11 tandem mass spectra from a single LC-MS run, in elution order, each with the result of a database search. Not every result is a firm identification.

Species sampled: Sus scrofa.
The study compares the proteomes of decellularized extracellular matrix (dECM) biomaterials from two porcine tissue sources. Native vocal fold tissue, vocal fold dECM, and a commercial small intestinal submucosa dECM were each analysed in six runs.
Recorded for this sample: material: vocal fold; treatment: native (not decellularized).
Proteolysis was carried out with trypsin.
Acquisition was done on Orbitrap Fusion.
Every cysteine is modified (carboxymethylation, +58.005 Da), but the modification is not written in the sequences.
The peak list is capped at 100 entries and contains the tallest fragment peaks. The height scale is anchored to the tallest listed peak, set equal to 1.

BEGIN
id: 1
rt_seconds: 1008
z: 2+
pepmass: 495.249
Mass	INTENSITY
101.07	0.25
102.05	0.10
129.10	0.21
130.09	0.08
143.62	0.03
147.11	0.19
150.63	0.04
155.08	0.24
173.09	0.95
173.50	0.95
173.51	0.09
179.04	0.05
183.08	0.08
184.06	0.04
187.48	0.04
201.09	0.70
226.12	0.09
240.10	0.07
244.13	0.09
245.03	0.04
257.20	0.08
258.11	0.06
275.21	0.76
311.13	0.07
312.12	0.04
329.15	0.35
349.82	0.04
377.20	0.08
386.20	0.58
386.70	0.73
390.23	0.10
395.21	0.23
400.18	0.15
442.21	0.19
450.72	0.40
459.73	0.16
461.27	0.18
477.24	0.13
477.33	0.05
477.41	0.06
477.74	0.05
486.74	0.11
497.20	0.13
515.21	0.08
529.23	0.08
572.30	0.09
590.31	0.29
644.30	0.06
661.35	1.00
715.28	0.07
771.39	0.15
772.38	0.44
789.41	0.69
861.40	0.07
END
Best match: AEQAEADKK
Match probability: 0.99
Could also be: none found
What each peak is: 661.35 y6, 173.09 a2, 275.21 y2, 386.70 y7-17^2, 201.09 b2, 789.41 y7, 386.20 y7-18^2, 772.38 y7-17, 450.72 y8-18^2, 329.15 b3, 590.31 y5, 101.07 imm Q, 395.21 y7^2, 129.10 y1-18, 147.11 y1, 461.27 y4, 459.73 y8^2, 400.18 b4, 771.39 y7-18, 486.74 parent-17^2, 102.05 imm E, 390.23 y3, 572.30 y5-18, 244.13 internal DK, 257.20 y2-18, 183.08 b2-18, 529.23 b5, 130.09 y1-17, 311.13 b3-18, 240.10 internal EQ-18, 258.11 internal EQ

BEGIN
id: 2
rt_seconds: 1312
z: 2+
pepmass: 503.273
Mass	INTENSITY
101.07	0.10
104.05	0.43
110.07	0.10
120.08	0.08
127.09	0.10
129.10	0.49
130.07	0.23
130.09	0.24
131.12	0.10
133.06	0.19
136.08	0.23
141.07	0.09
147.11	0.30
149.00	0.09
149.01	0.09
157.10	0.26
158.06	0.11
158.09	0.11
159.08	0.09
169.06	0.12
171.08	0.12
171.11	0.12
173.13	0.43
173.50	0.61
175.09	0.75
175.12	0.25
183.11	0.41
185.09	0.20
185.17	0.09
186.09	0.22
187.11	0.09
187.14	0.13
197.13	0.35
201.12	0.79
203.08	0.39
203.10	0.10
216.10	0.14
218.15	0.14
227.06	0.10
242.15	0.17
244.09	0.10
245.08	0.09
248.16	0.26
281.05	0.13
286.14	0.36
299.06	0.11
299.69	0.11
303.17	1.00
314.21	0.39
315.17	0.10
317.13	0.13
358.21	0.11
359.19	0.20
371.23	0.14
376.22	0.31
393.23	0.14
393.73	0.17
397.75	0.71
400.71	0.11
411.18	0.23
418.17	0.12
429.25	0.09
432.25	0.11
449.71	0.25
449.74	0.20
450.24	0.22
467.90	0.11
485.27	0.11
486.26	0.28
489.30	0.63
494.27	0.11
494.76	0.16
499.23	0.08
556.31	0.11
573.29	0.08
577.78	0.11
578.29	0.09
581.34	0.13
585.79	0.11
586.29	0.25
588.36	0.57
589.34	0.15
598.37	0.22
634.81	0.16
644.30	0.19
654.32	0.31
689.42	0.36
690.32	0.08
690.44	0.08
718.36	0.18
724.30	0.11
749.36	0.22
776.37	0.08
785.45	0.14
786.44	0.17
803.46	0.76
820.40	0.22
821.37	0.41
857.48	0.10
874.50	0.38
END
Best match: MANTVIQTK
Match probability: 0.99
Could also be: none found
What each peak is: 803.46 y7, 175.09 a2, 489.30 y4, 588.36 y5, 129.10 y1-18, 104.05 imm M, 203.08 b2, 314.21 internal TVI, 874.50 y8, 689.42 y6, 376.22 y3, 147.11 y1, 248.16 y2, 130.09 y1-17, 359.19 y3-17, 393.73 y7-17^2, 786.44 y7-17, 494.76 parent-17^2, 785.45 y7-18, 393.23 y7-18^2, 317.13 b3, 418.17 b4, 494.27 parent-18^2, 358.21 y3-18, 101.07 imm Q, 315.17 internal NTV, 857.48 y8-17, 429.25 y8-17^2, 499.23 b5-18

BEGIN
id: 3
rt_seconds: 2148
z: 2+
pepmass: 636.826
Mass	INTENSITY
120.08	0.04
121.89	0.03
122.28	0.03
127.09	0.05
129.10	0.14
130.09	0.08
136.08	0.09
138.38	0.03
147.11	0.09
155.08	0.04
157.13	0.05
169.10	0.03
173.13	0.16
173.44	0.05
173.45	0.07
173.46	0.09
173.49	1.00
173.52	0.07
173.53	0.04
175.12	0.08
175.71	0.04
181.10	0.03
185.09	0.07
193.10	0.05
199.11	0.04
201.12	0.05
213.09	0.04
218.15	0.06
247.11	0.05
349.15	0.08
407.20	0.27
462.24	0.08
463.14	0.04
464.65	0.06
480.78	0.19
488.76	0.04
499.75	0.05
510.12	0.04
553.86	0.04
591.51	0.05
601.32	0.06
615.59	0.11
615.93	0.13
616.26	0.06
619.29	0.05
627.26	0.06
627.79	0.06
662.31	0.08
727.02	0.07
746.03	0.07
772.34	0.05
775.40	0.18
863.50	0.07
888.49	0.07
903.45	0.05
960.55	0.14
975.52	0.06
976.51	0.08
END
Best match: EPASLLNDAQSK
Match probability: 0.90
Could also be: none found
What each peak is: 775.40 y7, 129.10 y1-18, 147.11 y1, 662.31 y6, 130.09 y1-17, 888.49 y8, 975.52 y9, 199.11 a2

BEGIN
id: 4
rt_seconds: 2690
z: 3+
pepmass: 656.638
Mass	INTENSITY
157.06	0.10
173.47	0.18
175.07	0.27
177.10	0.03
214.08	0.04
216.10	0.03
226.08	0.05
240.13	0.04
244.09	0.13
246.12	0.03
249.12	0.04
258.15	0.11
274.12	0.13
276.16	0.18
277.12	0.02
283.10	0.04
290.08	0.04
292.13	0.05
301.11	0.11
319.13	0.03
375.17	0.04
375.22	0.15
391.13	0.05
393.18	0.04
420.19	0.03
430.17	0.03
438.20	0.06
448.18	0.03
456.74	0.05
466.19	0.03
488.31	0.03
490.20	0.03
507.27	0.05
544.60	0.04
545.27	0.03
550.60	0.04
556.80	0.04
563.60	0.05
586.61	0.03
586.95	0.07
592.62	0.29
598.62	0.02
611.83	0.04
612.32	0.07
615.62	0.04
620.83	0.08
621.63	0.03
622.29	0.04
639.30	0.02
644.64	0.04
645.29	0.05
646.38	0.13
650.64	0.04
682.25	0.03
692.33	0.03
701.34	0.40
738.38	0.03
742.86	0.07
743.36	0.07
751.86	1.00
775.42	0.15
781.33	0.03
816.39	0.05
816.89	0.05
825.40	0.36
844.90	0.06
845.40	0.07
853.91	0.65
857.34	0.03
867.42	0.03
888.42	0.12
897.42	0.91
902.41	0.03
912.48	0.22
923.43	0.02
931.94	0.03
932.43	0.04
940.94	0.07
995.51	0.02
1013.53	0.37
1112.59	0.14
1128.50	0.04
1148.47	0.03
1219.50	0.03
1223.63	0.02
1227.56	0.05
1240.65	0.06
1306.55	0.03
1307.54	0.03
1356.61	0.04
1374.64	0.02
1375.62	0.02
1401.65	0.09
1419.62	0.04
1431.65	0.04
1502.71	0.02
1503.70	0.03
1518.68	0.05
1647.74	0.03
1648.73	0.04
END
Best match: SSSGFTCQVTHEGTIVEK
Match probability: 0.99
Could also be: none found
What each peak is: 751.86 y13^2, 897.42 y16^2, 853.91 y15^2, 701.34 y12^2, 1013.53 y9, 825.40 y14^2, 175.07 b2, 912.48 y8, 276.16 y2, 775.42 y7, 375.22 y3, 1112.59 y10, 244.09 b3-18, 274.12 internal SGF-18, 646.38 y6, 888.42 y16-18^2, 258.15 y2-18, 301.11 b4-18, 157.06 b2-18, 620.83 y11^2, 845.40 y15-18^2 iso1, 940.94 y17^2, 743.36 y13-17^2, 612.32 y11-17^2, 742.86 y13-18^2, 438.20 a5, 844.90 y15-18^2, 1240.65 y11, 507.27 y9^2, 456.74 y8^2, 816.89 y14-18^2 iso1, 391.13 internal TCQ, 816.39 y14-18^2, 292.13 internal SGF, 650.64 parent-18^3, 556.80 y10^2, 393.18 internal SGFT, 249.12 internal FT, 932.43 y17-17^2, 611.83 y11-18^2, 290.08 internal CQ, 1503.70 y13 iso1, 488.31 y4, 692.33 y12-18^2, 931.94 y17-18^2, 319.13 b4, 490.20 internal TCQV, 466.19 b5, 448.18 b5-18, 598.62 y16^3, 1223.63 y11-17, 1502.71 y13, 995.51 y9-18

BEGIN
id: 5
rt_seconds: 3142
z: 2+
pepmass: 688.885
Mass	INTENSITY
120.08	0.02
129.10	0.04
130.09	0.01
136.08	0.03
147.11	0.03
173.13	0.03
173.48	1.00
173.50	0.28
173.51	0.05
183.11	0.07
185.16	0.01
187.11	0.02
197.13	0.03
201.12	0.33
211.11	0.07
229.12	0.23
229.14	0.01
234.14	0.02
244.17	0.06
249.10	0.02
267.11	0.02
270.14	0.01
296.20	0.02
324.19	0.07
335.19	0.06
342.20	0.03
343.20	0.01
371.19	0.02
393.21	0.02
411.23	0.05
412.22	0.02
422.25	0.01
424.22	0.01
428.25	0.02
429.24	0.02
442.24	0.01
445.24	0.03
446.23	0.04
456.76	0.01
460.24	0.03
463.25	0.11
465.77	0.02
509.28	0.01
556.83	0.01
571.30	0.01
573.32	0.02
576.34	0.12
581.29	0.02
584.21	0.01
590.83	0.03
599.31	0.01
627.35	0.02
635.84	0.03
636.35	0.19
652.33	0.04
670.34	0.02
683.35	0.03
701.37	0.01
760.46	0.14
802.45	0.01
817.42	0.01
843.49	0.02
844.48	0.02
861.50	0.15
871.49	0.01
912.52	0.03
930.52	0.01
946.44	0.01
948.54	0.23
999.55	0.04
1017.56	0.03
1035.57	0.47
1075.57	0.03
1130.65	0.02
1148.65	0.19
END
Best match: EVISSTALIQTSK
Match probability: 0.99
Could also be: none found
What each peak is: 1035.57 y10, 201.12 a2, 229.12 b2, 948.54 y9, 1148.65 y11, 861.50 y8, 760.46 y7, 576.34 y5, 463.25 y4, 211.11 b2-18, 324.19 b3-18, 335.19 y3, 411.23 b4-18, 129.10 y1-18, 446.23 y4-17, 342.20 b3, 147.11 y1, 445.24 y4-18, 1017.56 y10-18, 234.14 y2, 429.24 b4, 670.34 b7-18, 844.48 y8-17, 1130.65 y11-18, 843.49 y8-18, 465.77 y9-18^2, 130.09 y1-17, 930.52 y9-18, 509.28 y10-18^2, 422.25 y8-18^2, 343.20 internal IQT

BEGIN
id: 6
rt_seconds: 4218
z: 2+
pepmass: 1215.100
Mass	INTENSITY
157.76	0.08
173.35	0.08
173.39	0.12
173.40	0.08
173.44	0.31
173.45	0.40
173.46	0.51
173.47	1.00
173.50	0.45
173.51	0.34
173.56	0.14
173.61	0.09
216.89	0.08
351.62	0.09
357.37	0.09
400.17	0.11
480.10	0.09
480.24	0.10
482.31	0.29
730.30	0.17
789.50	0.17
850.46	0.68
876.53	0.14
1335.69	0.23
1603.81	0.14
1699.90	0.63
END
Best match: AEAAGDSQPPAVSEGADSPPLPPLR
Match probability: 0.60
Could also be: none found
What each peak is: 850.46 y17^2, 1699.90 y17, 482.31 y4, 1335.69 y13, 730.30 b8, 789.50 y7, 876.53 y8

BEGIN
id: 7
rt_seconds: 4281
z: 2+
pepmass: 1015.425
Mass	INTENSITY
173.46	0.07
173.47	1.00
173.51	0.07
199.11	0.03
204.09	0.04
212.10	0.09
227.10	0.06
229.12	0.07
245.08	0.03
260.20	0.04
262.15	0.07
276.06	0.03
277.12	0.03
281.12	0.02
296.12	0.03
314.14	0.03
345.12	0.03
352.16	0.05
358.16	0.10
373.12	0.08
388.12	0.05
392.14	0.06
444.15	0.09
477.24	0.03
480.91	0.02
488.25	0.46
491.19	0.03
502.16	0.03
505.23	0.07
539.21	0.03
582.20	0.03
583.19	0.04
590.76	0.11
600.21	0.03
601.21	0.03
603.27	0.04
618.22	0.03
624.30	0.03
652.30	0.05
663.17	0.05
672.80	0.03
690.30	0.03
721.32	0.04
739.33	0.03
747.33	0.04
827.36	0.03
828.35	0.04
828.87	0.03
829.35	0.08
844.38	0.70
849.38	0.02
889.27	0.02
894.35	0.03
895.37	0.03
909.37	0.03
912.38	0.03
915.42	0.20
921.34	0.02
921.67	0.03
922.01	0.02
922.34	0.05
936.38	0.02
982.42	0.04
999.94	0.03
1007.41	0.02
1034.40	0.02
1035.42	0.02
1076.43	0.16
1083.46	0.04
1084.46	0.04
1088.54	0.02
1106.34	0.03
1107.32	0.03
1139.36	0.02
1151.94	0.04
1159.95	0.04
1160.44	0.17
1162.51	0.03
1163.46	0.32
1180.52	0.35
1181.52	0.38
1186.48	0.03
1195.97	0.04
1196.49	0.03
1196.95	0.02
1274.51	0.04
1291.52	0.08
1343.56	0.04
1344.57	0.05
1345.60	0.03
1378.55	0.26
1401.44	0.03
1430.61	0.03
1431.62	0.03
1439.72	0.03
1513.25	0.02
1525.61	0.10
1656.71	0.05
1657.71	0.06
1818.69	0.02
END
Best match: LDEFFSQSCAPGSDPESR
Match probability: 0.99
Could also be: none found
What each peak is: 844.38 y8, 488.25 y4, 1163.46 y11, 1378.55 y13, 915.42 y9, 1076.43 y10, 358.16 b3, 1525.61 y14, 1291.52 y12, 505.23 b4, 229.12 b2, 262.15 y2, 392.14 internal DEF, 652.30 b5, 747.33 y7, 603.27 y5, 721.32 b6-18, 477.24 a4, 314.14 internal PES, 1186.48 b10, 624.30 a5, 690.30 y6, 739.33 b6, 296.12 internal PES-18, 539.21 internal DEFF, 849.38 b7-18

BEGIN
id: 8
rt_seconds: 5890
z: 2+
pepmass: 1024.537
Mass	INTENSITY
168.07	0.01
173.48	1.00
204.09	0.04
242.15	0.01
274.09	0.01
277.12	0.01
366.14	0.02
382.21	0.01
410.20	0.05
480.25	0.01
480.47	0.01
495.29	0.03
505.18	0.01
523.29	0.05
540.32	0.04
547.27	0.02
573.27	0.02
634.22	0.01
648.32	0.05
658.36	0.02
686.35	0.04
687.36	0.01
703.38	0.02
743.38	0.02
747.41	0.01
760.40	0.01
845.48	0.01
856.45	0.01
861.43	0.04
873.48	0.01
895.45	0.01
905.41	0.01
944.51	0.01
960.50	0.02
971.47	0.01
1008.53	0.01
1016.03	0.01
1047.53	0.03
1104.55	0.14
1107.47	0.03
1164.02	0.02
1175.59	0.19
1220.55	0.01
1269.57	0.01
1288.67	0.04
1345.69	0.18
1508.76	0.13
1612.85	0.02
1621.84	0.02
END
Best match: AGLANLYGIAGSVNVTGDEVK
Match probability: 0.99
Could also be: none found
What each peak is: 1175.59 y12, 1345.69 y14, 1104.55 y11, 1508.76 y15, 523.29 b6-17, 648.32 y6, 410.20 b5-17, 861.43 y8, 540.32 b6, 686.35 b7-17, 1288.67 y13, 1047.53 y10, 703.38 b7, 547.27 y5, 1621.84 y16, 743.38 b8-17, 960.50 y9, 873.48 b9, 1016.03 parent-17^2, 760.40 b8, 944.51 b10, 242.15 b3, 856.45 b9-17, 845.48 a9, 895.45 y18-17^2

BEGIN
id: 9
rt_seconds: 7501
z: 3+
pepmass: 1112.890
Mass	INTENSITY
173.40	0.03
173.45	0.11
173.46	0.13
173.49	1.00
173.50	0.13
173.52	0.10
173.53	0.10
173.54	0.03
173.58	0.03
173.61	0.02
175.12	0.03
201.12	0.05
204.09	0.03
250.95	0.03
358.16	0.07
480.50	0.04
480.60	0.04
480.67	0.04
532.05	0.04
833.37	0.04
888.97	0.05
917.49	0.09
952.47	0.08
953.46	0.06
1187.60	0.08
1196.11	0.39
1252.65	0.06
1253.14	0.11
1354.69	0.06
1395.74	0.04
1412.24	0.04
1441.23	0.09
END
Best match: DIEVGDGFLPVCSLGPGQVGHLNLGQDVSSLR
Match probability: 0.90
Could also be: none found
What each peak is: 1196.11 y23^2, 917.49 y18^2, 1187.60 y23-17^2, 358.16 b3, 1252.65 y24^2, 1354.69 y26^2, 201.12 a2, 888.97 y17^2, 1395.74 y13, 1412.24 y27^2, 833.37 b8, 175.12 y1

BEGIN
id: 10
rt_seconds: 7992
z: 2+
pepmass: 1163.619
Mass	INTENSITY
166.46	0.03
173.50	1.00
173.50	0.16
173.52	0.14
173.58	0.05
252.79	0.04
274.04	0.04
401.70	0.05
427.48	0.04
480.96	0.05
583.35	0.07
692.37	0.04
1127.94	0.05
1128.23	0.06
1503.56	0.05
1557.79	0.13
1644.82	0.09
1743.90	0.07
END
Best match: LVEAGIVSPGDLDLVMSDGLGLR
Match probability: 0.60
Could also be: none found
What each peak is: 1557.79 y15, 1644.82 y16, 583.35 b6, 1743.90 y17

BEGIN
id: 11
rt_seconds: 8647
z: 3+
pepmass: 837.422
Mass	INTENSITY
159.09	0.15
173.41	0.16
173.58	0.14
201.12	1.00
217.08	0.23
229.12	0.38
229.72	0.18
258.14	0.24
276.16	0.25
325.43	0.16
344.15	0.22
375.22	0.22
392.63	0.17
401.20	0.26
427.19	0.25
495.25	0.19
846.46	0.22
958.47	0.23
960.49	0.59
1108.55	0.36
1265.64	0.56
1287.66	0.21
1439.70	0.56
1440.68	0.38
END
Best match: DLDTLATDLISSGTFNTEQIVEK
Match probability: 0.90
Could also be: none found
What each peak is: 201.12 a2, 960.49 y8, 1439.70 y13, 1265.64 y11, 229.12 b2, 401.20 internal DTLA, 427.19 b4-18, 276.16 y2, 258.14 y2-18, 958.47 b9, 217.08 internal DT, 375.22 y3, 846.46 y7, 344.15 b3